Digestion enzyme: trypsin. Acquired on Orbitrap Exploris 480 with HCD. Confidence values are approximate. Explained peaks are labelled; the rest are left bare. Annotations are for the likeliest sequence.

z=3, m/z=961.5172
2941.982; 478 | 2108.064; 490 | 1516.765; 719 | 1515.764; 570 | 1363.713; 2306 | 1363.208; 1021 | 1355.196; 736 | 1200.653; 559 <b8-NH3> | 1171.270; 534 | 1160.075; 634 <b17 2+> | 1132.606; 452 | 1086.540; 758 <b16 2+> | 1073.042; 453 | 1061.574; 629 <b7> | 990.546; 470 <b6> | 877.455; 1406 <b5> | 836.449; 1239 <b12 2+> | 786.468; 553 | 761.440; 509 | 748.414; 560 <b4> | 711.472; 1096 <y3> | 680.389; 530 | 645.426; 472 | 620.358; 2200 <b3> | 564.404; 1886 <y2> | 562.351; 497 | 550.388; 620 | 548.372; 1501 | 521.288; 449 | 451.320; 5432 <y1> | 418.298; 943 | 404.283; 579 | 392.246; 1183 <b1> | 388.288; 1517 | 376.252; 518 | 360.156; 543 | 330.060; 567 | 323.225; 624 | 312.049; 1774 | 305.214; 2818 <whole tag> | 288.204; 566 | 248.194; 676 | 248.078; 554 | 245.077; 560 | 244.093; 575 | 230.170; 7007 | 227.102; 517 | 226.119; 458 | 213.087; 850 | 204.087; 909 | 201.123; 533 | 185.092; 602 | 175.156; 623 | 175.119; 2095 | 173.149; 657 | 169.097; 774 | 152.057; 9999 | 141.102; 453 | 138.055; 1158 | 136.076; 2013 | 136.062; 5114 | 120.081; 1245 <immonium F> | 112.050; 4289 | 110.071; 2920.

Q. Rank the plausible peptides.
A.
1. [+304.2071]-SLDQEIARPLEN[+0.9840]ENQEFLK[+304.2071], 95%

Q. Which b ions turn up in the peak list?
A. b1, b3, b4, b5, b6, b7, b12, b16 and b17.

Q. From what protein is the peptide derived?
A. Nestin (NES, P48681), residues 790 to 808.

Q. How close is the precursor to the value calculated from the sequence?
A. Theoretical m/z 961.5179; mass error -0.7 ppm.